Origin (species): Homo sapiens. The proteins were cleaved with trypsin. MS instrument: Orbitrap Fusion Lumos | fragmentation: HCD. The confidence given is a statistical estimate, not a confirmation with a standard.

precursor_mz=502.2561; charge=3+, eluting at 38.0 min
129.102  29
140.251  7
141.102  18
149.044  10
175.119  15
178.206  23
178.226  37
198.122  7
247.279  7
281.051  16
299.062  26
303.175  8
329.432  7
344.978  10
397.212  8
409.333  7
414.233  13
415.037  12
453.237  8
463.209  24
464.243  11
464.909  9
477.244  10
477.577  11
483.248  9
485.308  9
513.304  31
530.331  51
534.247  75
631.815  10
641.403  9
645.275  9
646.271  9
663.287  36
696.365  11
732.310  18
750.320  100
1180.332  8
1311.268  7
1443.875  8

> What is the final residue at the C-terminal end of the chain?
Residue: arginine (R).

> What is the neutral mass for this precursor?
The neutral mass is 1503.746 Da, from (m/z − 1.00728) × 3.

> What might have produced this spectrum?
KGLDVK(+114.04)SEAC(+57.02)QR
Reliability: 99%
Other candidates: -

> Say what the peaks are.
y1 175.119, y2 303.175, y3 463.209, y4 534.247, y5 663.287, y6 750.320, b4 414.233, b5 513.304, y5-H2O 645.275, y6-H2O 732.310, b3-H2O++ 141.102, b4-NH3 397.212, a5 485.308

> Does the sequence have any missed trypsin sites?
1 left uncut: after K1.

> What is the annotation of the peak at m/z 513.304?
m/z 513.304 is b5: the first 5 residues (KGLDV), charge 1+.